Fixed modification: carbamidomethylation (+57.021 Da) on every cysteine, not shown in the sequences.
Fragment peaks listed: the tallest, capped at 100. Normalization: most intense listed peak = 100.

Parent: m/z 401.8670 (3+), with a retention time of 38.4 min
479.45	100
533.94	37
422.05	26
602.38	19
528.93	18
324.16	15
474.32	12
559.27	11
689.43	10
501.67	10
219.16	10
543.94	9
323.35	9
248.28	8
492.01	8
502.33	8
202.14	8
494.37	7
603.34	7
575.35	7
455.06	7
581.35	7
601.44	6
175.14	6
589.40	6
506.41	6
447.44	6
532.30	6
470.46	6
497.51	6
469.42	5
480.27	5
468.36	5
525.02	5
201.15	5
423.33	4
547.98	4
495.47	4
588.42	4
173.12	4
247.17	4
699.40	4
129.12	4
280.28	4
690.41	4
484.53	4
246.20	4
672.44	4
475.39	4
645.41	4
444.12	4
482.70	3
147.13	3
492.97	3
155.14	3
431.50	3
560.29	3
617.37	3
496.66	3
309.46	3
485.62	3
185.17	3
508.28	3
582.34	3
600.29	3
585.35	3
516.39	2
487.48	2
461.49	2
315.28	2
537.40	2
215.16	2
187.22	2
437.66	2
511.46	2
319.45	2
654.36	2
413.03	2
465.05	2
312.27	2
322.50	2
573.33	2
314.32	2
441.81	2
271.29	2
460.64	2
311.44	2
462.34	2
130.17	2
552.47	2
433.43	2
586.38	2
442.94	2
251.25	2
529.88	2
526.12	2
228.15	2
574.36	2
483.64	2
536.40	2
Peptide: M[Oxidation]VDVALHM[Oxidation]QK - 98%
Formula: C50H86N14O16S2 | Precursor mass error: +0.3 ppm | Share of listed intensity explained: 33% | Taxon: Bdellovibrio bacteriovorus
Fragment matches:
147.13: y1+
219.16: a2+
247.17: b2+
323.35: b6++
422.05: y7++ or y3+
479.45: y8++
528.93: y9++
532.30: b5+
559.27: y4+
560.29: y4+ 13C
645.41: b6+
672.44: y5+

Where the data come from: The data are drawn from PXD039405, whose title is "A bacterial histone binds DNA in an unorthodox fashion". The sample: organism: Bdellovibrio bacteriovorus; material: cells; extract: sucrose gradient top fraction (soluble cytosolic proteins); method: LTQ Orbitrap Velos, CID, 120 min stepped gradient. Protease: trypsin. Fragmentation | CID. The fragment scans are low resolution (about ±0.5 m/z).